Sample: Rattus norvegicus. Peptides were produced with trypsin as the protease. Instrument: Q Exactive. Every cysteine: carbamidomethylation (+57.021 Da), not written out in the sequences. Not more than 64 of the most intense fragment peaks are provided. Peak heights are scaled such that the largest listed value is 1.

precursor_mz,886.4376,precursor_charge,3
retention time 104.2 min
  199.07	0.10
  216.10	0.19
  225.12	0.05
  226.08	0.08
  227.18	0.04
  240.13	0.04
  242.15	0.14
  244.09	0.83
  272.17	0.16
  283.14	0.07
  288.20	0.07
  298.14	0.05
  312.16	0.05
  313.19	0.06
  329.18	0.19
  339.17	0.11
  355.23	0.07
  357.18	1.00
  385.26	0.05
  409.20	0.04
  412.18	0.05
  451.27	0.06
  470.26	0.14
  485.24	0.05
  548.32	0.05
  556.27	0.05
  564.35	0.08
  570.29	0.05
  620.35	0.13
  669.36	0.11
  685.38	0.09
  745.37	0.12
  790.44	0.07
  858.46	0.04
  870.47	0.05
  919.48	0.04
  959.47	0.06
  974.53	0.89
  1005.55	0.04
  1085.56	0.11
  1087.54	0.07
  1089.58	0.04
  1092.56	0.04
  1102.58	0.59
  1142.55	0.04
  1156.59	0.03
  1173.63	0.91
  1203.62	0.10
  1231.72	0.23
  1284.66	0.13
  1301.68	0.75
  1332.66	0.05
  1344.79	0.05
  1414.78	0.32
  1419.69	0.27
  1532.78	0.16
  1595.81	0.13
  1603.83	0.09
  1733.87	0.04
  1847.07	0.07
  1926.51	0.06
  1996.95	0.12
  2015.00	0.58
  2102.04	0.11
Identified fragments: y2 +PR 272.17; y3 +L 385.26; y4 +Y 548.32; y5 +H 685.38; y7 +SF 919.48; y9 +LG 1089.58; y10 +N 1203.62; y11 +E 1332.66; y12 +S 1419.69; y13 +L 1532.78; y14 +A 1603.83; y17^2 +GQE 959.47; y18 +P 2015.00; y19 +S 2102.04; b2 +NE 244.09; b3 +L 357.18; b4 +Q 485.24; b5 +A 556.27; y18-18 1996.95; y21-17^2 1142.55; b2-18 226.08; b3-18 339.17; a2 216.10; a3 329.18; int. LQ 242.15; int. PGQ 283.14; int. LQA 313.19; int. PGQE 412.18
Proposed sequence: NELQASPGQEALSENLGSFHYLPR
Confidence in the match: almost certain
Chemical formula: C116H177N33O39 | Calculated mass: 2656.2881 Da | Intensity explained: 45% | Bond coverage: 17 of 23 | From protein: DNA excision repair protein ERCC-6-like (Ercc6l, D4A0G9) | Location: 841-864 | Protein's organism: Rattus norvegicus | Neutral mass: 2656.291 Da
Looks chimeric with: NELLQAQSPPELYLR, charge 2, m/z 885.98; its peaks: y2 288.20; b4 470.26; y4 564.35; b6 669.36; y6 790.44; y8 974.53; y9 1102.58; y10 1173.63; y11 1301.68; y12 1414.78